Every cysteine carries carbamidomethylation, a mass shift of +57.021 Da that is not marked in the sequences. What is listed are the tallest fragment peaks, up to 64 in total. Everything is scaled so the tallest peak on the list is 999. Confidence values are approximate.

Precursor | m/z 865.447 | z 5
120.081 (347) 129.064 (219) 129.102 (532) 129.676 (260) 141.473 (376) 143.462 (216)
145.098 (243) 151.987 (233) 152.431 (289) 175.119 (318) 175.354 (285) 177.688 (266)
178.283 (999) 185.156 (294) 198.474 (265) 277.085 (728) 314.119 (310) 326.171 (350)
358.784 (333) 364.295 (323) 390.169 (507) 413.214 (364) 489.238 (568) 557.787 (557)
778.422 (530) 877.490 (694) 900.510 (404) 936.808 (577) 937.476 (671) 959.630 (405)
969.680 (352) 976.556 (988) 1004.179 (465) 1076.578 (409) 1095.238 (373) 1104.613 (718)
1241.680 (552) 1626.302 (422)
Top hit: M(+15.99)ELVLKDAQSALTVSETTFGRDFNEALVHQVVVAYAAGAR (90%)
Modified residues: oxidation on M1; Formula: C190H304N52O61S; Matched intensity: 41%; From protein: Large ribosomal subunit protein uL4 (rplD, P60725); Residues: 1-40; Taxon: Escherichia coli; Observed mass: 4322.199 Da; Order not fixed by the main ion series: M1-E2, L5-V14, S15-V28, V33-A39
Peaks accounted for:
120.081 (347)(immonium F) 129.064 (219)(?) 129.102 (532)(?) 129.676 (260)(?) 141.473 (376)(?) 143.462 (216)(?)
145.098 (243)(?) 151.987 (233)(?) 152.431 (289)(?) 175.119 (318)(y1) 175.354 (285)(?) 177.688 (266)(?)
178.283 (999)(?) 185.156 (294)(?) 198.474 (265)(?) 277.085 (728)(b2) 314.119 (310)(?) 326.171 (350)(b3-CH4SO)
358.784 (333)(?) 364.295 (323)(?) 390.169 (507)(b3) 413.214 (364)(?) 489.238 (568)(b4) 557.787 (557)(?)
778.422 (530)(y8) 877.490 (694)(y9) 900.510 (404)(?) 936.808 (577)(y26^3) 937.476 (671)(?) 959.630 (405)(?)
969.680 (352)(?) 976.556 (988)(y10) 1004.179 (465)(?) 1076.578 (409)(?) 1095.238 (373)(?) 1104.613 (718)(y11)
1241.680 (552)(y12) 1626.302 (422)(?)

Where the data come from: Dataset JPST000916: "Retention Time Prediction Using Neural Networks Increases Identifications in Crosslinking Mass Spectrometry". Species: Escherichia coli. E. coli K-12 lysate SEC-fractionated, crosslinked with DSS, pooled, reduced/alkylated, LysC/trypsin digested, SCX and hSAX fractionated; nano-RP C18 50 cm LC, Q Exactive HF (or Fusion Lumos), top10 stepped-HCD, precursors z=3-6. Conditions of this sample: material: Fanconi anaemia monoubiquitin ligase complex; extract: SCX fractionation; fraction: SCX 25 to 28. Enzymatic digestion was performed using trypsin.